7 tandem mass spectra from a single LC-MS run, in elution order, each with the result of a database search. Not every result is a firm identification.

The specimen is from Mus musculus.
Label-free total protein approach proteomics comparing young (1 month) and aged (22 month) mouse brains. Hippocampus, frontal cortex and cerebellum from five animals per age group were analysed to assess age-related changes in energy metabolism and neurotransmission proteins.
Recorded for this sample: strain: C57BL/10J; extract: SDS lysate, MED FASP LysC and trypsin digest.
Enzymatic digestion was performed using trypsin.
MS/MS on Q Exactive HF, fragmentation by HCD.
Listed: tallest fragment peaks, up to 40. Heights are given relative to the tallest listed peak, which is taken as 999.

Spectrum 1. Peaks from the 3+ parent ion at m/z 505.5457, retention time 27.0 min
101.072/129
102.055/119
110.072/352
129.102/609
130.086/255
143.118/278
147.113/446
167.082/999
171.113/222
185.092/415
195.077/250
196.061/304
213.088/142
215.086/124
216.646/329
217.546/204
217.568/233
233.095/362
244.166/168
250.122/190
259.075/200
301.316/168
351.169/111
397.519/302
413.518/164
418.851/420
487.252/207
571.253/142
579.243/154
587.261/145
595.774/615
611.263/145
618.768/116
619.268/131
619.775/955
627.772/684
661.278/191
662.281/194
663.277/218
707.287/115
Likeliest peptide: EM(+15.99)PMCRQTGNTCK
Match probability: 75%
Other contenders: EMPM(+15.99)CRQTGNTCK (15%)
Localization is not certain.
Neutral mass: 1513.615 Da
Peaks accounted for under the best match: 101.07 (Imm-Q), 102.06 (a1), 129.10 (y1-H2O), 130.09 (y1-NH3), 147.11 (y1), 167.08 (y3-H2O²⁺), 213.09 (b2-CH4SO), 233.10 (y2-NH3), 250.12 (y2), 259.08 (b2-H2O), 351.17 (y3), 413.52 (y11³⁺), 571.25 (y10²⁺), 611.26 (y11-NH3²⁺), 619.78 (y11²⁺)

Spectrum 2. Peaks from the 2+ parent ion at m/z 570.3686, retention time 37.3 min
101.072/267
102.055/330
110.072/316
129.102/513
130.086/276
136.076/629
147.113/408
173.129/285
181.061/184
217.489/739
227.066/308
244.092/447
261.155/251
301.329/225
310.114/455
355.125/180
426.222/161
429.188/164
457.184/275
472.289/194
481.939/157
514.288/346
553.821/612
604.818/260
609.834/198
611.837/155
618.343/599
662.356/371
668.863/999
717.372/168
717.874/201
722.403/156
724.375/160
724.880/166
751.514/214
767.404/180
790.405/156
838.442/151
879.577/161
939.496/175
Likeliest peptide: IVRGVIIQGGK
Match probability: 90%
Other contenders: none found
Formula: C51H94N16O13 | Mass error: +3.5 ppm | Backbone bonds with an ion: 3 of 10 | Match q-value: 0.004 | Neutral mass: 1138.723 Da
Peaks accounted for: 101.07 (Imm-Q), 129.10 (y1-H2O), 130.09 (y1-NH3), 147.11 (y1), 261.16 (y3), 751.51 (b7), 879.58 (b8)

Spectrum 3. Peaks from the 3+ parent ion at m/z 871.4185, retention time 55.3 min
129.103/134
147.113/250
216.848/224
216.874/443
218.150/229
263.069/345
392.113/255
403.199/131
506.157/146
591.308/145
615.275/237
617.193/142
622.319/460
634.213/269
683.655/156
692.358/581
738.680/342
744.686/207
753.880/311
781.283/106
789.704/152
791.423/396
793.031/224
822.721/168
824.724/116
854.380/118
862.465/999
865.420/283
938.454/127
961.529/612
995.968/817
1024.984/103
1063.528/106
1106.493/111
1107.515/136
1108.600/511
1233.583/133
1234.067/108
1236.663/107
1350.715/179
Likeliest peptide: LESSVSERISRFDTMHDGPSYAK
Match probability: 60%
Other contenders: none found
Neutral mass: 2611.234 Da
Peaks accounted for: 129.10 (y1-H2O), 147.11 (y1), 218.15 (y2), 622.32 (y6), 753.88 (b13²⁺), 865.42 (precursor-H2O³⁺), 938.45 (b16²⁺), 995.97 (b17²⁺), 1106.49 (y10), 1107.52 (b20-H2O²⁺)
Apparently also in the isolation window: M(+15.99)DENEFVAVTSTNAAK (2+), giving 263.07 (b2), 392.11 (b3), 506.16 (b4), 591.31 (y6), 692.36 (y7), 791.42 (y8), 862.47 (y9), 961.53 (y10), 1108.60 (y11)

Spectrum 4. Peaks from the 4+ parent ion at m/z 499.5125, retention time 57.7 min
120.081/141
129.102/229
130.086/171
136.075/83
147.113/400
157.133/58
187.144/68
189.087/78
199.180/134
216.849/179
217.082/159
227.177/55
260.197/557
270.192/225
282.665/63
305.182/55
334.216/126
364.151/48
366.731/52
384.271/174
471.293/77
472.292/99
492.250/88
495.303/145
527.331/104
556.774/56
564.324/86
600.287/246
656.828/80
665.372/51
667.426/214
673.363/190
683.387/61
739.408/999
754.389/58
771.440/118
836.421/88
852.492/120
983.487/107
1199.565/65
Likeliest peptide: RIPQSTLSEFYPRDSAK
Match probability: 99%
Other contenders: none found
Formula: C88H139N25O28 | Mass error: -0.6 ppm | Backbone bonds with an ion: 10 of 16 | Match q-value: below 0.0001 | Neutral mass: 1994.021 Da
Peaks accounted for: 120.08 (Imm-F), 129.10 (y1-H2O), 130.09 (y1-NH3), 136.08 (Imm-Y), 147.11 (y1), 270.19 (b2), 282.67 (b5-H2O²⁺), 305.18 (y3), 364.15 (int. SEF), 492.25 (y8²⁺), 495.30 (b4), 556.77 (y9²⁺), 564.32 (b5-H2O), 600.29 (y10²⁺), 656.83 (y11²⁺), 665.37 (b6-H2O), 673.36 (y6), 683.39 (b6), 836.42 (y7), 983.49 (y8), 1199.57 (y10)

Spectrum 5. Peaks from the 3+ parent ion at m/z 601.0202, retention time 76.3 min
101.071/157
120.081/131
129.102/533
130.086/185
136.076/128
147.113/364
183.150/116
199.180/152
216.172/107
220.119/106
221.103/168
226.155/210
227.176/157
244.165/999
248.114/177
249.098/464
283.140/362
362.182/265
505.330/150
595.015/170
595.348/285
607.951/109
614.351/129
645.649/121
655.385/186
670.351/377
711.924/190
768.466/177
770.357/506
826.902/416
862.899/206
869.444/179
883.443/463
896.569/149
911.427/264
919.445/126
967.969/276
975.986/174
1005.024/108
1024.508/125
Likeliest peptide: QHLLANDIPRILVGNK
Match probability: 90%
Other contenders: none found
Formula: C80H137N25O22 | Mass error: +1.0 ppm | Backbone bonds with an ion: 6 of 15 | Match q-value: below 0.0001 | Neutral mass: 1800.039 Da
Peaks accounted for: 101.07 (a1), 129.10 (y1-H2O), 130.09 (y1-NH3), 147.11 (y1), 248.11 (b2-H2O), 249.10 (b2-NH3), 362.18 (b3-NH3), 505.33 (y9²⁺), 595.02 (precursor-H2O³⁺), 595.35 (precursor-NH3³⁺), 655.39 (y12²⁺), 711.92 (y13²⁺), 768.47 (y14²⁺), 896.57 (y8)

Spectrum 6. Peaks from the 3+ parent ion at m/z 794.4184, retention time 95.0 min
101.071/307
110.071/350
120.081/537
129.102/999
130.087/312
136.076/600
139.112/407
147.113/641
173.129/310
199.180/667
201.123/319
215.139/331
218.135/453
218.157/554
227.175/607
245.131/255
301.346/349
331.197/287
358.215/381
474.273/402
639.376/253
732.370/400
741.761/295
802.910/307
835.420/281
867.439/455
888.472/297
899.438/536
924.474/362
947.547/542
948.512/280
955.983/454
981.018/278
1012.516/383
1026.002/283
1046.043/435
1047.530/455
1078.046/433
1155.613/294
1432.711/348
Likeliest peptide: LLMLIEM(+15.99)SLQMDPEYRVRK
Match probability: 60%
Other contenders: LLMLIEMSLQM(+15.99)DPEYRVRK (30%)
Localization is not certain.
Neutral mass: 2380.233 Da
Peaks accounted for under the best match: 101.07 (Imm-Q), 129.10 (y1-H2O), 130.09 (y1-NH3), 136.08 (Imm-Y), 147.11 (y1), 199.18 (a2), 227.18 (b2), 358.22 (b3), 474.27 (y7²⁺), 867.44 (y14-CH4SO²⁺), 899.44 (y14²⁺), 947.55 (y7), 955.98 (y15²⁺), 1012.52 (y16²⁺), 1046.04 (y17-CH4SO²⁺), 1078.05 (y17²⁺)

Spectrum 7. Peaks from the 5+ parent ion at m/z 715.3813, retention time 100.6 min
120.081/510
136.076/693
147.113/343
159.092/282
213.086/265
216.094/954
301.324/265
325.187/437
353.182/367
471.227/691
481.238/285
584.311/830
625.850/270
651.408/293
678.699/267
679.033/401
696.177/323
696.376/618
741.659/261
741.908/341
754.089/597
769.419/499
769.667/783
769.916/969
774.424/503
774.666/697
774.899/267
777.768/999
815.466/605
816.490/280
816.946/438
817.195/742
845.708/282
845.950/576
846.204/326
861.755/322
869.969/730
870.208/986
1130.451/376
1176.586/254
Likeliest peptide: QAGIEPGPDTYLALLNAHAERGDIGQVRQILEK
Match probability: 60%
Other contenders: none found
Neutral mass: 3571.870 Da
Peaks accounted for: 136.08 (Imm-Y), 147.11 (y1), 353.18 (b4-NH3), 481.24 (b5-H2O), 678.70 (y18³⁺), 679.03 (y18³⁺ isotope), 754.09 (y20³⁺), 777.77 (y21³⁺), 815.47 (y22³⁺)